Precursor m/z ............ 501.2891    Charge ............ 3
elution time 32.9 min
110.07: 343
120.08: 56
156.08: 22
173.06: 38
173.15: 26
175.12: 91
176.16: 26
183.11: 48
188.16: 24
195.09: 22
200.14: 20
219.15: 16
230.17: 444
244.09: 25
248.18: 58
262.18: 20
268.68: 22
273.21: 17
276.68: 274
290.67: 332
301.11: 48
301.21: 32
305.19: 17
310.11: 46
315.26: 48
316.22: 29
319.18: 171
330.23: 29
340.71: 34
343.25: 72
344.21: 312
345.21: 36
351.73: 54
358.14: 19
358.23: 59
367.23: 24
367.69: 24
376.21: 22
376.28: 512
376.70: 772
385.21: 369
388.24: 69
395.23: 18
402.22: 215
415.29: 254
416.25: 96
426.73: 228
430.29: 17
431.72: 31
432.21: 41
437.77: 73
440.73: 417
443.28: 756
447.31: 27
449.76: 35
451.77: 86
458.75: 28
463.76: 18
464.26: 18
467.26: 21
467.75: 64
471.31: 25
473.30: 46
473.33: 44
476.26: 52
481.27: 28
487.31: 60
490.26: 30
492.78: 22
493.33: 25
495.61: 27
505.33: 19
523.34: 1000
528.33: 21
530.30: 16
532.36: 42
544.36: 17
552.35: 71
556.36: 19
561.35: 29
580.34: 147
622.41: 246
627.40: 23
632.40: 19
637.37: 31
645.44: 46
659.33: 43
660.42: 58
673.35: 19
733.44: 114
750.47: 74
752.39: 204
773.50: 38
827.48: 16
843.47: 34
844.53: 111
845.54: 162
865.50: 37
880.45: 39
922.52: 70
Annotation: 376.28 -> y1, 523.34 -> y2, 262.18 -> y2++, 750.47 -> y4, 865.50 -> y5, 752.39 -> b4, 733.44 -> y4-NH3, 367.23 -> y4-NH3++, 490.26 -> y6-NH3++, 495.61 -> parent-NH3+++, 120.08 -> imm(F), 230.17 -> cleaved tag
Suggested sequence: (+229.16)-YLMDNLFK(+229.16)
Posterior probability: 0.90
Alternative assignments: none in contention
Modifications: a TMT 6/10/11-plex tag on the N-terminus and a TMT 6/10/11-plex tag on K8
Elemental formula: C65[13C]8H114N12[15N]2O17S
Monoisotopic mass: 1500.8416 Da
Share of listed intensity explained: 25%
Bonds covered: 4 of 7
Residues whose order the peaks leave open: Y1-M3, N5-L6

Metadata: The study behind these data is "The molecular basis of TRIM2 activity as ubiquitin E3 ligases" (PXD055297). Species in the dataset: Homo sapiens and Mus musculus. Sample conditions: method: TMT isobaric labelling, high pH reversed-phase fractionation, nanoLC-MS/MS DDA; fraction: fraction 11. Digestion was done with trypsin. Fragmentation was done with HCD.